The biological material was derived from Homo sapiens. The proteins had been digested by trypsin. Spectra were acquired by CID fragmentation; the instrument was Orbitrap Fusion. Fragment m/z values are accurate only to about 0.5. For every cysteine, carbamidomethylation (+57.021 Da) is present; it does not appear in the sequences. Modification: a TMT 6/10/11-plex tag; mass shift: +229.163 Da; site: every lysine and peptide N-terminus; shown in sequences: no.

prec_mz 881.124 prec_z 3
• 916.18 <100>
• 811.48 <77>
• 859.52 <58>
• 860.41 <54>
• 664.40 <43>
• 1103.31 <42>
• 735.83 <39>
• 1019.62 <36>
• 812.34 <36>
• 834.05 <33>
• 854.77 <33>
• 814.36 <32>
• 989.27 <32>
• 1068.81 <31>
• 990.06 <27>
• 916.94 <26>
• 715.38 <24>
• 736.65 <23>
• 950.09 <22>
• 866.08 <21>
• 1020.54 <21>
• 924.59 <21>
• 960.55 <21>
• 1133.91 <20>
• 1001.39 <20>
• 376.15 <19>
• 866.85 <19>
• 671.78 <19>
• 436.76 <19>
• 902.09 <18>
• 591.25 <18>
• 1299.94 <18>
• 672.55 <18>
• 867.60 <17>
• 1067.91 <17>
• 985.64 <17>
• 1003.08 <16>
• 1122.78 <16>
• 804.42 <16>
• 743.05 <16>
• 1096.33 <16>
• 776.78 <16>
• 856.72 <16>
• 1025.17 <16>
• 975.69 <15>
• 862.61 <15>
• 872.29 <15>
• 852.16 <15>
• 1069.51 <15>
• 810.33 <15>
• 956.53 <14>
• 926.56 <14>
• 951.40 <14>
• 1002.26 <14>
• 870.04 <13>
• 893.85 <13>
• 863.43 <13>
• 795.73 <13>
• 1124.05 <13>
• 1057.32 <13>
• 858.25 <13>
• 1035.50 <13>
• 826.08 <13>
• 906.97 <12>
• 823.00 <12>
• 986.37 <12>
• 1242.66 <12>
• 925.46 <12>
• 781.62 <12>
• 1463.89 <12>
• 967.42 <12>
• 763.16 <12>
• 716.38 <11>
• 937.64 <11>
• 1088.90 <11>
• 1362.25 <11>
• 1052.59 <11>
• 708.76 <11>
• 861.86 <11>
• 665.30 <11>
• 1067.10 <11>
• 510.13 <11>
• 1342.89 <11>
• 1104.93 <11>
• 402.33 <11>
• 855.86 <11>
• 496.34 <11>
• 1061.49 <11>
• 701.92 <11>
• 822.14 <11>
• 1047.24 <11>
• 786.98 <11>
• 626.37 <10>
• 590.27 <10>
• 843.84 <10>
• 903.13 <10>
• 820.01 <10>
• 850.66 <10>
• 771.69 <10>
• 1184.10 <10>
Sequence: KDVAFCYSCQLFCQK
Confidence: 0.99
Chemical formula: C109[13C]12H188N25[15N]3O31S3
Intensity explained: 30%
Bonds covered: 9 of 14
Taxon: Homo sapiens
Ions assigned: 376.15 y1, 664.40 y3, 665.30 y3 13C, 715.38 b8++, 795.73 b9++, 811.48 y4, 812.34 y4 13C, 859.52 b10++, 916.18 b11++, 924.59 y5, 925.46 y5 13C, 989.27 b12++, 1019.62 b5, 1020.54 b5 13C, 1052.59 y6, 1069.51 b13++, 1133.91 b14++, 1342.89 b7